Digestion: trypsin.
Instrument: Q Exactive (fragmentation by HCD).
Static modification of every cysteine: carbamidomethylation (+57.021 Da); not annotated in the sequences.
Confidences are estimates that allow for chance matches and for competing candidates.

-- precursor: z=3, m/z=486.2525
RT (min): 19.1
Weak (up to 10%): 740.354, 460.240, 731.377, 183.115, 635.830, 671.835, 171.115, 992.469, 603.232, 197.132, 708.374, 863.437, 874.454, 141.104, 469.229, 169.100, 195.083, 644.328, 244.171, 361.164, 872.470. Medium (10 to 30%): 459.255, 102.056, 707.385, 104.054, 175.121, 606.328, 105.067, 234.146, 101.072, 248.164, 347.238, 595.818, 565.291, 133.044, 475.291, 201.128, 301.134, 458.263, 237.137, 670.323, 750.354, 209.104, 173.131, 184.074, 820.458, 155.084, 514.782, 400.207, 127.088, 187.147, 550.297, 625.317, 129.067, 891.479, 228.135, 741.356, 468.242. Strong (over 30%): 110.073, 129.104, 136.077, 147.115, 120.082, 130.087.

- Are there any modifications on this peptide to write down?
  No reportable modification.

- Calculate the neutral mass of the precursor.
  The neutral mass is 1455.736 Da, from (m/z − 1.00728) × 3.

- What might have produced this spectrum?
  NNEAHAITMQVTK (prob. 99%)

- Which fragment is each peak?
  - 101.072: immonium Q
- 102.056: immonium E
- 104.054: immonium M
- 110.073: immonium H
- 129.104: y1-H2O
- 130.087: y1-NH3
- 147.115: y1
- 248.164: y2
- 458.263: y4-NH3
- 475.291: y4
- 514.782: y9(2+)
- 550.297: y10(2+)
- 606.328: y5
- 671.835: y12(2+)
- 707.385: y6
- 750.354: b7
- 820.458: y7
- 874.454: y8-NH3
- 891.479: y8

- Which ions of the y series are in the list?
  y1, y2, y4, y5, y6, y7, y8, y9, y10 and y12.

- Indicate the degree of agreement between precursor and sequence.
  The calculated value is m/z 486.2453, and the resulting error is +14.8 ppm.

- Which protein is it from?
  ATP-dependent DNA helicase Q1 (RECQL, P46063), residues 580 to 592.